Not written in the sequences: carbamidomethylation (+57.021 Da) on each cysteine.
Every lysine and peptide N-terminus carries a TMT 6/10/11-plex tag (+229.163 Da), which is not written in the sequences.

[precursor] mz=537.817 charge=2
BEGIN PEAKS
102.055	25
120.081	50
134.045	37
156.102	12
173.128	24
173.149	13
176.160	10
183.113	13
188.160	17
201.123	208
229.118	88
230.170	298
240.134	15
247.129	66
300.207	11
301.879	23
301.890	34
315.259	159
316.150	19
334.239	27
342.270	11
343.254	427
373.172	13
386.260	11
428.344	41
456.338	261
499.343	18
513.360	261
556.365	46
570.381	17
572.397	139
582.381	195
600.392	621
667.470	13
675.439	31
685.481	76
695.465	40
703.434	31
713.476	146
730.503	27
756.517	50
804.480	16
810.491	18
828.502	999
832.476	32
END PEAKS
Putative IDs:
1) LLGSIDID: 50%
2) LLGSLDID: 50%
Observed mass: 1073.619 Da
Fragment matches under the best match:
mz,ion
828.502,b6
600.392,b4
343.254,b1
230.170,tag ion
456.338,b2
513.360,b3
201.123,int(SI)
582.381,b4-H2O
315.259,a1
713.476,b5
572.397,a4
229.118,y2-H2O
685.481,a5
247.129,y2
428.344,a2
695.465,b5-H2O
134.045,y1
173.128,int(SI-CO)
316.150,int(SID)
810.491,b6-H2O
183.113,int(SI-H2O)
373.172,int(GSID)

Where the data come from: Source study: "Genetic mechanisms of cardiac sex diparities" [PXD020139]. Organism(s): Mus musculus. Experimental condition: material: heart; mixed conditions: sexes and strains or genotypes in one TMT set; fraction: 3. The enzyme used for digestion was trypsin. The mass spectrometer used was Q Exactive HF, with HCD as the fragmentation method.